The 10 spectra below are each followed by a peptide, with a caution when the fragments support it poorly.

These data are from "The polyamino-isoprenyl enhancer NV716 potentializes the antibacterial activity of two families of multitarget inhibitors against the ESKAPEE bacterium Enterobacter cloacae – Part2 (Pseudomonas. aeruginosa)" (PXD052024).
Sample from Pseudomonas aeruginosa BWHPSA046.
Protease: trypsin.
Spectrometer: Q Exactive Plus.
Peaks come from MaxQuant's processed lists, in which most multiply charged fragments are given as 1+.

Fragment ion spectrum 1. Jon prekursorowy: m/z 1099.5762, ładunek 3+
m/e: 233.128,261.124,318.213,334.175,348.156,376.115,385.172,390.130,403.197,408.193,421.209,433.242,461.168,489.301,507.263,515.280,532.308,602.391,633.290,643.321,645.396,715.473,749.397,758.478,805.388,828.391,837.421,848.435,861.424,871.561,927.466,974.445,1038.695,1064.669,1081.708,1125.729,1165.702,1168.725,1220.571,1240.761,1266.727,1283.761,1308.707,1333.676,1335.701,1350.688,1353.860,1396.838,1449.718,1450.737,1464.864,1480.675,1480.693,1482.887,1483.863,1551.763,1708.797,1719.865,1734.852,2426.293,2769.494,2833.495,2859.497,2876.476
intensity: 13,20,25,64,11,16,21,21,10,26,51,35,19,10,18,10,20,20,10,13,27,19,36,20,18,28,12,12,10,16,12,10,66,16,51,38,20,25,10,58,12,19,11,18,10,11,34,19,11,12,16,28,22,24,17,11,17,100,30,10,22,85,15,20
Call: no confident match

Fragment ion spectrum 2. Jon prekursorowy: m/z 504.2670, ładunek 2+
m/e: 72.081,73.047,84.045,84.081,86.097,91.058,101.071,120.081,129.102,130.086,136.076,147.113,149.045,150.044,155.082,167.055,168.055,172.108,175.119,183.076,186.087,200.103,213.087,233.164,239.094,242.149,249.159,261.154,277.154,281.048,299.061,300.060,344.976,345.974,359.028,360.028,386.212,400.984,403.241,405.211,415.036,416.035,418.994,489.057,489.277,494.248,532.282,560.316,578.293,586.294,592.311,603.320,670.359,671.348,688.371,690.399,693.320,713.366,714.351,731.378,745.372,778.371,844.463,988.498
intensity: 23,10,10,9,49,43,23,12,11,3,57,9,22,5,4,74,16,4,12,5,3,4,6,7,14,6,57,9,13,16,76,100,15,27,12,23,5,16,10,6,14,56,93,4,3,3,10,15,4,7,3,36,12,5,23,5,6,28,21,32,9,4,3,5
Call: YLQAEGK[Carbamyl]R, highly likely, 90%
Peaks accounted for:
imm(E-18) 84.045
imm(L/I) 86.097
imm(Q) 101.071
imm(Y) 136.076
y_1 175.119
a_2 249.159
b_2 277.154
y_3-17 386.212
y_3 403.241
b_3 405.211
y_4 532.282
y_5-17 586.294
y_5 603.320
y_6-18 713.366
y_6-17 714.351
y_6 731.378
y_7 844.463

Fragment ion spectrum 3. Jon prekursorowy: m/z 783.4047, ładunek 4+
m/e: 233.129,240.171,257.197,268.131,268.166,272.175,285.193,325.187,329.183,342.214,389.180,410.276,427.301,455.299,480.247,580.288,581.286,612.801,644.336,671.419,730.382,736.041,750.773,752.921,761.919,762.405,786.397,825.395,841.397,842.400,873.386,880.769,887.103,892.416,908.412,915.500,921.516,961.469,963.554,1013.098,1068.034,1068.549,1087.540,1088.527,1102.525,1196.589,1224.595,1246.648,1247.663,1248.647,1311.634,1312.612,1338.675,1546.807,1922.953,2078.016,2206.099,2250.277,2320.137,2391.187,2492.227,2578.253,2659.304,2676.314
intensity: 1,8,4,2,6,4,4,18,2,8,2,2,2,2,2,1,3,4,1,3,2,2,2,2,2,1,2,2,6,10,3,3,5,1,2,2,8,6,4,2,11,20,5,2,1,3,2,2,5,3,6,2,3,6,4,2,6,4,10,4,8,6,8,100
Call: K[Carbamyl]LGLPSTANAGGVHNLFVSHGDEDQAALIR, more likely than not, 80% / none of these, less likely, 20%
Peaks accounted for:
a_2 257.197
b_2-17 268.166
b_2 285.193
b_3-17 325.187
b_3 342.214
a_4 427.301
b_4 455.299
y_11^2 612.801
y_6 671.419
y_21^3 736.041
b_26^3 887.103
y_8 915.500
y_17^2 961.469
y_20^2 1068.034
y_10 1087.540
y_11 1224.595
y_12 1311.634
y_26^2 1338.675
y_21 2206.099
y_22 2320.137
y_23 2391.187
y_24 2492.227
b_26 2659.304
y_26 2676.314

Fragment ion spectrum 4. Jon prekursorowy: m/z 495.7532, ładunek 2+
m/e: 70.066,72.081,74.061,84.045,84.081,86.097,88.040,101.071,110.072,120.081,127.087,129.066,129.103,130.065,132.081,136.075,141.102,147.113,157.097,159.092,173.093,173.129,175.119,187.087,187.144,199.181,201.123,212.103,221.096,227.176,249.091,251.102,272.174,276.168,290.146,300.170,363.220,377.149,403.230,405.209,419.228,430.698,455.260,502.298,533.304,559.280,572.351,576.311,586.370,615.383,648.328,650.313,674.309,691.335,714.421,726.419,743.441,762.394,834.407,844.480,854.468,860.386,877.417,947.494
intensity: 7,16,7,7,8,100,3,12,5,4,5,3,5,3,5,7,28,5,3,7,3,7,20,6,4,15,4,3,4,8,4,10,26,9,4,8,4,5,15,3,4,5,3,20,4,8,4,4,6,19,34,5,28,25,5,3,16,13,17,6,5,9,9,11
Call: LWDK[Carbamyl]ETR, highly likely, 90%
Peaks accounted for:
imm(T) 74.061
imm(E-18) 84.045
imm(L/I) 86.097
imm(D) 88.040
imm(W) 159.092
y_1 175.119
a_2 272.174
y_2 276.168
b_2 300.170
y_3 405.209
y_6-17^2 430.698
y_4-17 559.280
y_4 576.311
y_5-17 674.309
y_5 691.335
y_6-17 860.386
y_6 877.417

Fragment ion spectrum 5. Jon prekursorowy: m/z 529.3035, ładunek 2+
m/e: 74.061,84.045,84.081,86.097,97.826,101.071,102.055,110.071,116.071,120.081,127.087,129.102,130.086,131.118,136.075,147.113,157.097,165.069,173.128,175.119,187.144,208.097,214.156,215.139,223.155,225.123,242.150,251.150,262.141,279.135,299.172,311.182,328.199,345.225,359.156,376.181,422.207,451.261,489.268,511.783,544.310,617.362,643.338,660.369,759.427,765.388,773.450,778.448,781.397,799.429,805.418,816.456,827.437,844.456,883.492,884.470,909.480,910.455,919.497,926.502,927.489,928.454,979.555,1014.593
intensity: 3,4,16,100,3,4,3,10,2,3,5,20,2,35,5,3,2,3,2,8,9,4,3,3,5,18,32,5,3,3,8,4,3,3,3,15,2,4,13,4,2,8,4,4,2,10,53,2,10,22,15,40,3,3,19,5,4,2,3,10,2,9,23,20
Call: LQGVK[Carbamyl]INDK, highly likely, 90%
Peaks accounted for:
imm(Q-17) 84.045
imm(K-17) 84.081
imm(L/I) 86.097
imm(Q) 101.071
y_1-18 129.102
y_1-17 130.086
y_1 147.113
int(GV) 157.097
a_2 214.156
b_2-17 225.123
b_2 242.150
y_2 262.141
b_3 299.172
int(GVK[Carbamyl]) 328.199
y_3-17 359.156
y_3 376.181
y_4 489.268
y_5-17 643.338
y_5 660.369
y_6 759.427
b_7-18 778.448
y_7-17 799.429
y_7 816.456
y_8-18 926.502
y_8-17 927.489

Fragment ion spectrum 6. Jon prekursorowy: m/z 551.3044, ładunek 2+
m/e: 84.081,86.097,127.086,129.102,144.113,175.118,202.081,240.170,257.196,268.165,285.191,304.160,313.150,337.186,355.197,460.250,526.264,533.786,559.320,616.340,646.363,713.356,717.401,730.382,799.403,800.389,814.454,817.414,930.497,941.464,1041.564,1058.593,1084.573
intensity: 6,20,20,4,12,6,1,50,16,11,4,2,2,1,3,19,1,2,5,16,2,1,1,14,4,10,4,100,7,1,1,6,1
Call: K[Carbamyl]ISNGVGVER, more likely than not, 80% / [Carbamyl]-KISNGVGVER, less likely, 10%
These differ only in where the modification sits.
Peaks accounted for (top candidate):
imm(L/I) 86.097
a_1 144.113
y_1 175.118
int(SN) 202.081
a_2 257.196
b_2-17 268.165
b_2 285.191
y_2 304.160
b_3-17 355.197
y_4 460.250
b_5-17 526.264
y_5 559.320
y_6 616.340
y_7-17 713.356
y_7 730.382
y_8-18 799.403
y_8-17 800.389
y_8 817.414
y_9 930.497

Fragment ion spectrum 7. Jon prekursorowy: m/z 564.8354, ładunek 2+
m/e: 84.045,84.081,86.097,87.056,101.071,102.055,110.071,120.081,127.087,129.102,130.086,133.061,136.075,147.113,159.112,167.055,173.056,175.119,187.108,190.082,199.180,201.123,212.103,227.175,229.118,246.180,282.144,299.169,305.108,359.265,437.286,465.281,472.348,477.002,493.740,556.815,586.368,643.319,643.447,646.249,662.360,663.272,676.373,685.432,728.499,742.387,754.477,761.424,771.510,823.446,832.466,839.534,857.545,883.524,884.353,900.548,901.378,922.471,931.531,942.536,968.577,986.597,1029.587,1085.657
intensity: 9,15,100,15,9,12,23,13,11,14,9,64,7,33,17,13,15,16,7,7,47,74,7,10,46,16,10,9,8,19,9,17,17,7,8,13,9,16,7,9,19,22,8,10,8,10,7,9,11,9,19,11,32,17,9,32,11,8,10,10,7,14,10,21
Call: VEEQK[Carbamyl]LLVK, highly likely, 90%
Peaks accounted for:
imm(E-18) 84.045
imm(K-17) 84.081
imm(L/I) 86.097
imm(Q) 101.071
imm(E) 102.055
y_1-18 129.102
y_1-17 130.086
y_1 147.113
a_2 201.123
b_2 229.118
y_2 246.180
y_3 359.265
y_4 472.348
y_5 643.447
y_6-17 754.477
y_6 771.510
y_7-17 883.524
y_7 900.548
y_8 1029.587

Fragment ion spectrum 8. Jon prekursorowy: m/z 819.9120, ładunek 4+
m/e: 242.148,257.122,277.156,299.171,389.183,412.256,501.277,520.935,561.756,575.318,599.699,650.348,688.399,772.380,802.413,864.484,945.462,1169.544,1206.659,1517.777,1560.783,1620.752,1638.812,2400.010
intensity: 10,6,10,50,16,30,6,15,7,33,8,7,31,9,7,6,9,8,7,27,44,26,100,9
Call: none found

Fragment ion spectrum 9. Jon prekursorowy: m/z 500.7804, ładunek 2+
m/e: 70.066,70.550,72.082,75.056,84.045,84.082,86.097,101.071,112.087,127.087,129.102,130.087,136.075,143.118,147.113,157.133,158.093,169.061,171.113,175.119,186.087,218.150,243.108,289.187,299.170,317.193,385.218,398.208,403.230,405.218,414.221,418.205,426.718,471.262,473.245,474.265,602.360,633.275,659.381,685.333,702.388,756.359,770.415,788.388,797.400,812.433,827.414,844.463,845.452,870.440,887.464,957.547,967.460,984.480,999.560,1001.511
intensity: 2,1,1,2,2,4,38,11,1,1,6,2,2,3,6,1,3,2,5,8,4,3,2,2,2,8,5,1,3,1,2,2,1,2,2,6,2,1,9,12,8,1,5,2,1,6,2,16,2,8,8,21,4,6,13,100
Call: IGQGK[Carbamyl]ANAAK, highly likely, 85% / none of these, less likely, 15%
Peaks accounted for:
imm(Q-17) 84.045
imm(K-17) 84.082
imm(L/I) 86.097
imm(Q) 101.071
y_1-18 129.102
y_1-17 130.087
a_2 143.118
y_1 147.113
b_2 171.113
y_2 218.150
int(GQG) 243.108
y_3 289.187
b_3 299.170
y_4-18 385.218
y_4 403.230
y_5 474.265
y_7 702.388
y_9-17 870.440
y_9 887.464

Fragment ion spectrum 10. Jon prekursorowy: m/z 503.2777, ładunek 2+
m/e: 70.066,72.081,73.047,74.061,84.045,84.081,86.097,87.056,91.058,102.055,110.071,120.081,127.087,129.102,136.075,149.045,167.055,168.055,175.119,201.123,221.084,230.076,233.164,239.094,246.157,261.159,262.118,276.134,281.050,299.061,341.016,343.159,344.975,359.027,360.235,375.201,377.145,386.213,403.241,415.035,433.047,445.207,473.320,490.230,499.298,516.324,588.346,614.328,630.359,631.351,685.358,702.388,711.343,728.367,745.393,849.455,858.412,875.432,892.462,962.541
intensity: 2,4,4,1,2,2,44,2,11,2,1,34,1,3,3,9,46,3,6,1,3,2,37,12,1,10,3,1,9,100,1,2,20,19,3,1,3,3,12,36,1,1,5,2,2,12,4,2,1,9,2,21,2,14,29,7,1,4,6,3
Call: LFNDLGK[Carbamyl]R, highly likely, 90%
Peaks accounted for:
imm(L/I) 86.097
imm(N) 87.056
imm(F) 120.081
y_1 175.119
a_2 233.164
b_2 261.159
int(NDL) 343.159
b_3 375.201
int(FND) 377.145
y_3-17 386.213
y_3 403.241
b_4 490.230
y_4-17 499.298
y_4 516.324
y_5-17 614.328
y_5 631.351
y_6-17 728.367
y_6 745.393
y_7-17 875.432
y_7 892.462